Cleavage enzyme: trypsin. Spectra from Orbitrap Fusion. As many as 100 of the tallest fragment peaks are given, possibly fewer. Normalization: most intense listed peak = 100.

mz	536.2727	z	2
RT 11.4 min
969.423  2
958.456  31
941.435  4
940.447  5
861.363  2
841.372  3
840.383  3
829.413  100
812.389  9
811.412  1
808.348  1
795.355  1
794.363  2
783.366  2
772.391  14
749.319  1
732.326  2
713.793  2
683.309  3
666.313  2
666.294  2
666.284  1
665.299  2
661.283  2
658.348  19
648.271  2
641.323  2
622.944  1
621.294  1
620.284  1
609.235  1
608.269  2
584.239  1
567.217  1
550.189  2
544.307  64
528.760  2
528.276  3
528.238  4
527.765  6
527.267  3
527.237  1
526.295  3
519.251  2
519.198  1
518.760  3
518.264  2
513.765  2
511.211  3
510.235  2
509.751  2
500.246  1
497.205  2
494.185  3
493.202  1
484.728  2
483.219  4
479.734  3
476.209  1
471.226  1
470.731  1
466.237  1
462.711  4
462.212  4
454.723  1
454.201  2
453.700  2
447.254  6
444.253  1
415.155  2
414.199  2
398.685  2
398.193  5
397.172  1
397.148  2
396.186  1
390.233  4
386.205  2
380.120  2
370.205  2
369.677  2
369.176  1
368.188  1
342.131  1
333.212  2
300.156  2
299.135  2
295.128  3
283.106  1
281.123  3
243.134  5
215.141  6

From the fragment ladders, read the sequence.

The precursor appears at m/z 536.2727 with charge 2+; its neutral mass is 1070.531 Da.

y series | from C-terminus | start H2O + H+ (19.018):
y? 333.212: +314.194 = a mass that would fit K + W
y? 390.233: +57.021 = G
y? 447.254: +57.021 = G
y? 544.307: +97.053 = P
y? 658.348: +114.041 = N
y? 772.391: +114.043 = N
y? 829.413: +57.022 = G
y? 958.456: +129.043 = E
MH+ exceeds the last y ion by 113.08, corresponding to L/I

b ladder, read from the N-terminal end, beginning with a proton (1.007):
b2 243.134: +242.127 = a mass that would fit E + L/I, or K + N
b3 300.156: +57.022 = G
b4 414.199: +114.043 = N
b5 528.238: +114.039 = N

Result: LEGNNPGG[gap 314.194], incomplete where a mass is shown. L stands for leucine or isoleucine, which have the same mass.

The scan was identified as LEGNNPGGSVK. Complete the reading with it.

SVK accounts for the 314.194 gap (calc. 314.195).
Its calculated mass is 1070.536 Da, and the precursor gives 1070.531.

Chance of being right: 99%
Matched peaks:
215.14  a2
243.13  b2
299.14  int(PGGS)
300.16  b3
333.21  y3
386.21  a4
390.23  y4
396.19  b4-H2O
397.17  b4-NH3
414.20  b4
415.16  int(EGNN)
447.25  y5
470.73  y10-H2O++
471.23  y10-NH3++
479.73  y10++
500.25  a5
510.24  b5-H2O
511.21  b5-NH3
526.30  y6-H2O
527.27  precursor-H2O++
527.77  precursor-NH3++
528.24  b5
544.31  y6
608.27  b6-NH3
641.32  y7-NH3
658.35  y7
665.30  b7-NH3
772.39  y8
808.35  b9-H2O
811.41  y9-H2O
812.39  y9-NH3
829.41  y9
940.45  y10-H2O
941.44  y10-NH3
958.46  y10